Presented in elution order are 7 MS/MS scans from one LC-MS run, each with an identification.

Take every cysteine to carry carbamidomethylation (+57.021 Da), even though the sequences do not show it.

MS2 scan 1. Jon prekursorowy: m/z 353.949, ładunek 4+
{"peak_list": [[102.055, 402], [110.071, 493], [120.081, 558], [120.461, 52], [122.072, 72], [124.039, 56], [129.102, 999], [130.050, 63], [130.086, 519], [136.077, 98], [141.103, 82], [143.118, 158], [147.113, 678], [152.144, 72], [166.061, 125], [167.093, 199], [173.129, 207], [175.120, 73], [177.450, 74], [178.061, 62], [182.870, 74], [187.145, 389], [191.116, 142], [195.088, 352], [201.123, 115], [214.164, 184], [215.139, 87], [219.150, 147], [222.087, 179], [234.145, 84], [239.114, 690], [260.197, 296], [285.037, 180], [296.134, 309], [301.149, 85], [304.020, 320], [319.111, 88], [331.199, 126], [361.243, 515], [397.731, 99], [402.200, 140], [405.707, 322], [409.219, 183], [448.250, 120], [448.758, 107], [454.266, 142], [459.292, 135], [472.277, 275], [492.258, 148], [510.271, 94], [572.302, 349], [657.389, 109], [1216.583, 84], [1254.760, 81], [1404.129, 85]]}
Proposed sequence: THGITKGDLETLK
Est. probability: 99%
Lower-ranked matches: -
Formula: C61H105N17O21
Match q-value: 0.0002
Peaks accounted for: 102.055 (imm E), 110.071 (imm H), 129.102 (y1-H2O), 130.086 (y1-NH3), 147.113 (y1), 239.114 (b2), 260.197 (y2), 296.134 (b3), 301.149 (int(KGD)), 361.243 (y3), 402.200 (int(TKGD)), 405.707 (b8(2+)), 409.219 (b4), 472.277 (y4-H2O), 492.258 (b5-H2O), 510.271 (b5)

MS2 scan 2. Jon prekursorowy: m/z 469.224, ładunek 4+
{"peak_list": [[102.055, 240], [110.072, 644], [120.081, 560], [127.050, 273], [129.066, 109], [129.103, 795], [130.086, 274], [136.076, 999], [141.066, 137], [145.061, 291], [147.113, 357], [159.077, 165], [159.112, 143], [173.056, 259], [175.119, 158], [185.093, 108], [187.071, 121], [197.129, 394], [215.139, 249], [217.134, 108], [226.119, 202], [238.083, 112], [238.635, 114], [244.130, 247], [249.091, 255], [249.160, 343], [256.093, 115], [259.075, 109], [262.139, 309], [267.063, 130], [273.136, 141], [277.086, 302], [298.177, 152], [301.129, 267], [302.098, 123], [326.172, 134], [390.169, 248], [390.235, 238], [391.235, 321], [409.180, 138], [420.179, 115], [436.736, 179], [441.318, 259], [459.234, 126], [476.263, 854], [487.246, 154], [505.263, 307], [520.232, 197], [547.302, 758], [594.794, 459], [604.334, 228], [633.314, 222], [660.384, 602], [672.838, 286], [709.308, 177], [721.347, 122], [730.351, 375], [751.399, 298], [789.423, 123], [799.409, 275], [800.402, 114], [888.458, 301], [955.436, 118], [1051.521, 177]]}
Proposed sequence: DGEIDGVHYHFVDKDK
Est. probability: 99%
Lower-ranked matches: -
Formula: C83H120N22O28
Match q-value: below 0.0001
Peaks accounted for: 102.055 (imm E), 110.072 (imm H), 120.081 (imm F), 129.103 (y1-H2O), 130.086 (y1-NH3), 136.076 (imm Y), 145.061 (a2), 147.113 (y1), 159.077 (int(GE-CO)), 173.056 (b2), 187.071 (int(GE)), 244.130 (y2-H2O), 262.139 (y2), 273.136 (int(HY-CO)), 301.129 (int(HY)), 302.098 (b3), 390.235 (y3), 409.180 (int(DGVH)), 505.263 (y4), 594.794 (y9(2+)), 604.334 (y5), 672.838 (y11(2+)), 721.347 (y12-H2O(2+)), 730.351 (y12(2+)), 751.399 (y6), 888.458 (y7), 1051.521 (y8)

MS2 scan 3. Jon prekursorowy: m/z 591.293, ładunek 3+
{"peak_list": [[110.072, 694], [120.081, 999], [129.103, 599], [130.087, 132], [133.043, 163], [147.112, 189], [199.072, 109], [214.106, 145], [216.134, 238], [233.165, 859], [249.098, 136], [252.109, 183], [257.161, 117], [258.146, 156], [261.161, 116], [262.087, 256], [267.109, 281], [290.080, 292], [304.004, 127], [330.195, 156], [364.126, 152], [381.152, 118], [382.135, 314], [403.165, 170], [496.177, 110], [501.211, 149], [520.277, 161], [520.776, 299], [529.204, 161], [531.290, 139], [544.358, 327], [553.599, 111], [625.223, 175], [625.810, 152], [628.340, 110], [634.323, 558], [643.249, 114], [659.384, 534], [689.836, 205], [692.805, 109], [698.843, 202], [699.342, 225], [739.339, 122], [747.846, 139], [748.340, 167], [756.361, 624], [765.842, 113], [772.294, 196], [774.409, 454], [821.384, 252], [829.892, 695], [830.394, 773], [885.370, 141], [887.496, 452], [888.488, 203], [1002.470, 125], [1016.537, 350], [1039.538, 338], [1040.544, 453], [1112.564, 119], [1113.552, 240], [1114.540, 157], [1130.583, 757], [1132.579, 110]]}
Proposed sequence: IFDEHNELDDRIQK
Est. probability: 99%
Lower-ranked matches: -
Formula: C76H118N22O27
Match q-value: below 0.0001
Peaks accounted for: 110.072 (imm H), 120.081 (imm F), 129.103 (y1-H2O), 130.087 (y1-NH3), 147.112 (y1), 233.165 (a2), 249.098 (int(EH-H2O)), 252.109 (int(HN)), 257.161 (y2-H2O), 258.146 (y2-NH3), 261.161 (b2), 267.109 (int(EH)), 330.195 (y5(2+)), 364.126 (int(DEH-H2O)), 381.152 (int(EHN)), 382.135 (int(DEH)), 496.177 (int(DEHN)), 529.204 (int(FDEH)), 544.358 (y4), 553.599 (y13(3+)), 625.810 (y10-NH3(2+)), 634.323 (y10(2+)), 659.384 (y5), 689.836 (y11-H2O(2+)), 692.805 (b11(2+)), 698.843 (y11(2+)), 699.342 (y11(2+) 13C), 747.846 (y12-NH3(2+)), 756.361 (y12(2+)), 774.409 (y6), 821.384 (y13-NH3(2+)), 829.892 (y13(2+)), 830.394 (y13(2+) 13C), 885.370 (b7), 887.496 (y7), 1016.537 (y8), 1112.564 (y9-H2O), 1113.552 (y9-NH3), 1130.583 (y9)

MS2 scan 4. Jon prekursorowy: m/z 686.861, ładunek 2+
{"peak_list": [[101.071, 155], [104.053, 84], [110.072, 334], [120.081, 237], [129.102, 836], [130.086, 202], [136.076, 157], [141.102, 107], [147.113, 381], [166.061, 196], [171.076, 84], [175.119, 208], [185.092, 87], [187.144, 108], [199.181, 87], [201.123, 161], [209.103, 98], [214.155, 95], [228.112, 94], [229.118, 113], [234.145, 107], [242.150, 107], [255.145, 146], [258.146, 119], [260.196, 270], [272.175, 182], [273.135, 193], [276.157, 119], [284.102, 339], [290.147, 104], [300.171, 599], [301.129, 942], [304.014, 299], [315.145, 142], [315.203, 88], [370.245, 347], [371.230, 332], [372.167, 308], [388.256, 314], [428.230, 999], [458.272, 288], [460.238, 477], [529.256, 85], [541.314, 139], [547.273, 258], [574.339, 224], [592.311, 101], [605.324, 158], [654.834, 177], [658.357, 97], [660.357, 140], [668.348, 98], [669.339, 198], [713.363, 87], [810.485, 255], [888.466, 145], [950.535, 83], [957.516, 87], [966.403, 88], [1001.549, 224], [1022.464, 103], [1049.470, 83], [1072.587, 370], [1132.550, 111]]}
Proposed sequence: YHALDILSPSEK
Est. probability: 99%
Lower-ranked matches: -
Formula: C62H97N15O20
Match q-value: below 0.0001
Peaks accounted for: 110.072 (imm H), 129.102 (y1-H2O), 130.086 (y1-NH3), 136.076 (imm Y), 147.113 (y1), 258.146 (y2-H2O), 273.135 (a2), 276.157 (y2), 301.129 (b2), 372.167 (b3), 460.238 (y4), 529.256 (y5-H2O), 547.273 (y5), 605.324 (y11(2+)), 660.357 (y6), 713.363 (b6), 888.466 (y8), 1001.549 (y9), 1072.587 (y10)

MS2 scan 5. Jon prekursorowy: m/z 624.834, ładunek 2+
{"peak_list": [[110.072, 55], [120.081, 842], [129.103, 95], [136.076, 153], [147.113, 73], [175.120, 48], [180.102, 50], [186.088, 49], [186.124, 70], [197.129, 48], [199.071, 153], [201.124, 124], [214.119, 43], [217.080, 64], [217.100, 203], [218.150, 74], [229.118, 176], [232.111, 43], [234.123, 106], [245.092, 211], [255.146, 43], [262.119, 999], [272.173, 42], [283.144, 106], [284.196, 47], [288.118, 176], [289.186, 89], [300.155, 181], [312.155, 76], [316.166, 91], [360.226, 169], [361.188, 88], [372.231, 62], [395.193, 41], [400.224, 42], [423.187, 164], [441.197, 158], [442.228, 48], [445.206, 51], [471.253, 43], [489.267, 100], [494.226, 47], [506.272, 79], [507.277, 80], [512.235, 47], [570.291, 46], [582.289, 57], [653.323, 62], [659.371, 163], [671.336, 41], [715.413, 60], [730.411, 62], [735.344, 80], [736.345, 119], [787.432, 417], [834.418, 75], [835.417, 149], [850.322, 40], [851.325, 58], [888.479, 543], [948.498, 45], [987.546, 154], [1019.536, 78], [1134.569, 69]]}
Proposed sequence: FNVTGAGLEAAAK
Est. probability: 99%
Lower-ranked matches: -
Formula: C55H89N15O18
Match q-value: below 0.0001
Peaks accounted for: 120.081 (imm F), 129.103 (y1-H2O), 147.113 (y1), 186.088 (int(GAG)), 186.124 (int(NV-CO)), 201.124 (y2-NH3), 214.119 (int(NV)), 218.150 (y2), 234.123 (a2), 245.092 (b2-NH3), 262.119 (b2), 289.186 (y3), 300.155 (int(GLE)), 360.226 (y4), 361.188 (b3), 445.206 (b4-NH3), 471.253 (y5-H2O), 489.267 (y5), 659.371 (y7), 730.411 (y8), 787.432 (y9), 888.479 (y10), 987.546 (y11)

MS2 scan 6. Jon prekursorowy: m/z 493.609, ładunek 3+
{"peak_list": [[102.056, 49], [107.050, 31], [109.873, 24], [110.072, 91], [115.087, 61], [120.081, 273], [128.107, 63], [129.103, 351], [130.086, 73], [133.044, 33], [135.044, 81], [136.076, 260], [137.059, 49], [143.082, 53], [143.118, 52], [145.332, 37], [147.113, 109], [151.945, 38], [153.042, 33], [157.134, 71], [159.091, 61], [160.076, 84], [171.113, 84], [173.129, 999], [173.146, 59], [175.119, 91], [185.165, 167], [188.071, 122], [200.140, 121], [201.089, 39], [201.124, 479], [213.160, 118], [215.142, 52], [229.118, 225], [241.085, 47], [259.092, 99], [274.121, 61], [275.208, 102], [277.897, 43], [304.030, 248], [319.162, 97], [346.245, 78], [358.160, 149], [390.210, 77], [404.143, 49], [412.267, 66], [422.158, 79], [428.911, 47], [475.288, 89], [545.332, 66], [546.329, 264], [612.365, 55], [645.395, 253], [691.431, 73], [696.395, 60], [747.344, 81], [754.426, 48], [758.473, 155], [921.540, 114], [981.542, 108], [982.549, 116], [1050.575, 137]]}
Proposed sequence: SLVEEYLVAEAKK
Est. probability: 99%
Lower-ranked matches: -
Formula: C67H111N15O22
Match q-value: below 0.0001
Peaks accounted for: 102.056 (imm E), 129.103 (y1-H2O), 130.086 (y1-NH3), 136.076 (imm Y), 143.118 (int(VA-CO)), 147.113 (y1), 171.113 (int(VA)), 173.129 (a2), 185.165 (int(LV-CO)), 200.140 (int(AK)), 201.089 (int(AE)), 201.124 (b2), 213.160 (int(LV)), 229.118 (int(VE)), 241.085 (int(EE-H2O)), 259.092 (int(EE)), 275.208 (y2), 346.245 (y3), 358.160 (int(VEE)), 404.143 (int(EEY-H2O)), 422.158 (int(EEY)), 475.288 (y4), 546.329 (y5), 645.395 (y6), 696.395 (y12(2+)), 758.473 (y7), 921.540 (y8), 1050.575 (y9)

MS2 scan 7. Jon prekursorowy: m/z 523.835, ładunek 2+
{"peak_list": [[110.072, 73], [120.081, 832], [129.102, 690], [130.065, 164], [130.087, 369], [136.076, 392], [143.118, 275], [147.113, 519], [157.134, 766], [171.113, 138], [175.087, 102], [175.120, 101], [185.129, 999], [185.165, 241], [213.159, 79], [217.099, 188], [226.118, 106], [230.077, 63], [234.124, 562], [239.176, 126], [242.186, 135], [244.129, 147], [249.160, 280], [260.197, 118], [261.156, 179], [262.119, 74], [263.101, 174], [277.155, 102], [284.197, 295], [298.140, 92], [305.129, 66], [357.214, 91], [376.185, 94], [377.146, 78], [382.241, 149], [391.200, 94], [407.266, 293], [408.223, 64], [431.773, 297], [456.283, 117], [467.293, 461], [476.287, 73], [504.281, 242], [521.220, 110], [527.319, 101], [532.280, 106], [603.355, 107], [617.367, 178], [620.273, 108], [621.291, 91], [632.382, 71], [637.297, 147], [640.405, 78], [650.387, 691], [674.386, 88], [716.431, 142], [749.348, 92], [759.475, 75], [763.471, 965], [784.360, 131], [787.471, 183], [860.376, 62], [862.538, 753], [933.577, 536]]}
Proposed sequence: IAVLKDFLK
Est. probability: 99%
Lower-ranked matches: -
Formula: C51H87N11O12
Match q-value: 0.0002
Peaks accounted for: 120.081 (imm F), 129.102 (y1-H2O), 130.087 (y1-NH3), 143.118 (int(AV-CO)), 147.113 (y1), 157.134 (a2), 171.113 (int(AV)), 185.129 (b2), 185.165 (int(VL-CO)), 213.159 (int(VL)), 242.186 (y2-H2O), 244.129 (int(KD)), 260.197 (y2), 263.101 (int(DF)), 284.197 (b3), 357.214 (int(LKD)), 376.185 (int(DFL)), 382.241 (y6(2+)), 391.200 (int(KDF)), 407.266 (y3), 431.773 (y7(2+)), 456.283 (int(VLKD)), 467.293 (y8(2+)), 504.281 (y4-H2O), 632.382 (y5-H2O), 640.405 (b6), 650.387 (y5), 759.475 (a7), 763.471 (y6), 787.471 (b7), 862.538 (y7), 933.577 (y8)

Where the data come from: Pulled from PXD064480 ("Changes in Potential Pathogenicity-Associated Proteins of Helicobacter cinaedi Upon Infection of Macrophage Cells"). Species sampled: Helicobacter cinaedi CCUG 18818 = ATCC BAA-847. Sample conditions: strain: ATCC BAA-847. Proteolysis: trypsin. Recorded on Q Exactive HF.